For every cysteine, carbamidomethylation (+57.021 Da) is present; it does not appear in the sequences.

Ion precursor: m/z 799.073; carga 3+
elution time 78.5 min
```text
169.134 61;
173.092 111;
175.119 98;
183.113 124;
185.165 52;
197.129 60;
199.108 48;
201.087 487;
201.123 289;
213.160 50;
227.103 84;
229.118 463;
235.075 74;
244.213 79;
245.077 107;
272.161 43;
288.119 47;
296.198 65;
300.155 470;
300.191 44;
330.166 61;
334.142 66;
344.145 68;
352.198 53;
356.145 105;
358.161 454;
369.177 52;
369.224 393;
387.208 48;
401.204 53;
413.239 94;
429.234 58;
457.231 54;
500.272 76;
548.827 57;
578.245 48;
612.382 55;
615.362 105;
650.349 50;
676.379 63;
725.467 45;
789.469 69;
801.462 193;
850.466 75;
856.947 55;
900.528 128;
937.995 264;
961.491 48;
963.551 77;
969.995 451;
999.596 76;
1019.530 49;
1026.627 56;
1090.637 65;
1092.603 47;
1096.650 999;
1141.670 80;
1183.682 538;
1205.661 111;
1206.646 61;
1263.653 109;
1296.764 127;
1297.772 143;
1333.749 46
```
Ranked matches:
1. LDEVPEESYKDSTLIM(ox)QLLR (0.99)
Calculated monoisotopic mass: 2394.1988 Da
Backbone bonds with an ion: 10 of 19
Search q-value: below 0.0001
From protein: 14-3-3 protein 2 (EHI_098280, P42649)
Residues: 205-224
Taxon: Entamoeba histolytica
Matched peaks: 175.119 [y1]; 201.123 [a2]; 229.118 [b2]; 330.166 [a3]; 344.145 [int DEV]; 356.145 [int PEE]; 358.161 [b3]; 429.234 [a4]; 457.231 [b4]; 612.382 [y5-64]; 676.379 [y5]; 725.467 [y6-64]; 789.469 [y6]; 856.947 [y14^2+]; 937.995 [y16-64^2+]; 961.491 [y16-17^2+]; 969.995 [y16^2+]; 1019.530 [y17^2+]; 1026.627 [y9-64]; 1090.637 [y9]; 1205.661 [y10]; 1333.749 [y11]
Likely also present: M(ox)SVGNELSIENLFK, charge 2, m/z 798.90; its peaks: 235.075 [b2]; 334.142 [b3]; 650.349 [y5]; 850.466 [y7]; 963.551 [y8]; 1263.653 [y11]

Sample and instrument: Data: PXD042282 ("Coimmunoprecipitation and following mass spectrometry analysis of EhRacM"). The biological material was derived from Entamoeba histolytica HM-1:IMSS. Digested with trypsin. Acquisition was done on Orbitrap Fusion Lumos.